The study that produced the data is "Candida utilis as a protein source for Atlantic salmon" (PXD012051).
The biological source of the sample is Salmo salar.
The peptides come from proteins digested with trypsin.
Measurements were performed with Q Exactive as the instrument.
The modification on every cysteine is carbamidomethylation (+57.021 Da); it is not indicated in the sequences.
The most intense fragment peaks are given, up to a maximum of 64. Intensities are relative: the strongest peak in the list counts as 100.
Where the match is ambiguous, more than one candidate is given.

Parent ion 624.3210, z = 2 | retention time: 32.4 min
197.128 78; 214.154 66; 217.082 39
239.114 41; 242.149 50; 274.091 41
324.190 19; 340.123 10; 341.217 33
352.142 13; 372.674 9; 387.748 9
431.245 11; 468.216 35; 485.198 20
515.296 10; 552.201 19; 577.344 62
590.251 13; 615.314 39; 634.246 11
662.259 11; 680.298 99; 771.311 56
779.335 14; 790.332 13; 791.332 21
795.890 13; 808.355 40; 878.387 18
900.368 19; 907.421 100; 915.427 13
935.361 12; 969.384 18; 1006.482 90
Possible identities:
* QLVVQPDNQGK and a sodium ion in place of a proton (+21.982 Da), position not fixed by the fragments [40%]
* something else [60%]
Observed mass: 1246.627 Da
Fragment annotation:
* 214.15 = a2
* 242.15 = b2
* 324.19 = b3-NH3
* 341.22 = b3
* 615.31 = precursor-H2O^2
* 680.30 = y6
* 791.33 = y7-NH3
* 808.36 = y7
* 907.42 = y8
* 1006.48 = y9